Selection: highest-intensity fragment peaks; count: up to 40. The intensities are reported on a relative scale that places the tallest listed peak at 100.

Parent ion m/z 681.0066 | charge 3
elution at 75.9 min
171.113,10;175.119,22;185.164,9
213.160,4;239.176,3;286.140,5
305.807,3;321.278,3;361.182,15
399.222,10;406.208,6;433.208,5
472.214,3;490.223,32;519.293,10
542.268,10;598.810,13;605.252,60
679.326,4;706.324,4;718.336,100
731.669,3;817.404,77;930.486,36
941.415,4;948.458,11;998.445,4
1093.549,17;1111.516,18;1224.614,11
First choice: IGLDFC[+57.0215]K[+114.0429]YLVLDEADR
Confidence: 99%
Modifications: carbamidomethylation on C6 and a diglycine remnant of ubiquitin on K7 | Chemical formula: C90H141N23O29S | Mass error: -0.3 ppm | Explained intensity: 92% | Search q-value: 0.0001 | Precursor neutral mass: 2039.998 Da | Order taken from the database: I1-G2, L3-D4, F5-C6, A14-D15
Fragment ions: {"175.119": "y1+ +R", "361.182": "y3+ +AD", "490.223": "y4+ +E", "605.252": "y5+ +D", "718.336": "y6+ +L", "817.404": "y7+ +V", "930.486": "y8+ +L", "1093.549": "y9+ +Y", "171.113": "b2+ +IG", "399.222": "b4+ +LD", "706.324": "b6+ +FC[+57.0215]", "948.458": "b7+ +K[+114.0429]", "1111.516": "b8+ +Y", "1224.614": "b9+ +L", "472.214": "y4-H2O+", "185.164": "int LV-CO", "213.160": "int LV", "286.140": "int GLD", "406.208": "int K[+114.0429]Y", "433.208": "int GLDF", "519.293": "int K[+114.0429]YL", "679.326": "int C[+57.0215]K[+114.0429]YL"}

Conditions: The sample under study is from Mus musculus. Recorded for this sample: material: macrophages; treatment: vehicle (PBS); extract: K-ε-GG ubiquitin remnant peptide enrichment. The peptides result from digestion with trypsin. Tandem mass spectra were obtained on Q Exactive by means of HCD fragmentation.